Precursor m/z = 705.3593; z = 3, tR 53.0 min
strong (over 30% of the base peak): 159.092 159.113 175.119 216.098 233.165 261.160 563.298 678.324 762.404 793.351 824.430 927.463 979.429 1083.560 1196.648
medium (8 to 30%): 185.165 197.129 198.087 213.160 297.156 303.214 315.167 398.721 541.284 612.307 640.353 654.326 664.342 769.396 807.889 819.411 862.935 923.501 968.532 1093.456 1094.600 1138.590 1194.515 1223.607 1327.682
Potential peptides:
- FLESNPVMIDAKEVSAAHR	0.99
Modified residues: none
Precursor mass error: -3.1 ppm
Intensity explained: 43%
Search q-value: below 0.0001
From protein: DNA (cytosine-5)-methyltransferase 3A (Dnmt3a, O88508)
Protein positions: 768-786
Protein's organism: Mus musculus
Neutral mass: 2113.056 Da
Stretches of unproven order: F1-L2, S4-N5, P6-V7, A11-K12, S15-H18
What each peak is:
y1+	175.119
y5+	541.284
y6+	640.353
y7+	769.396
y9+	968.532
y10+	1083.560
y11+	1196.648
y12+	1327.682
y12++	664.342
y14++	762.404
y16++	862.935
y17++	927.463
b2+	261.160
a2+	233.165
internal-PV	197.129
internal-DAK	315.167

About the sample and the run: Sample species: Mus musculus. Conditions of this sample: material: nuclear extract; extract: GFP-trap immunoprecipitate. Protein digestion was performed with trypsin. Note that the data were acquired on Q Exactive HF-X with HCD fragmentation.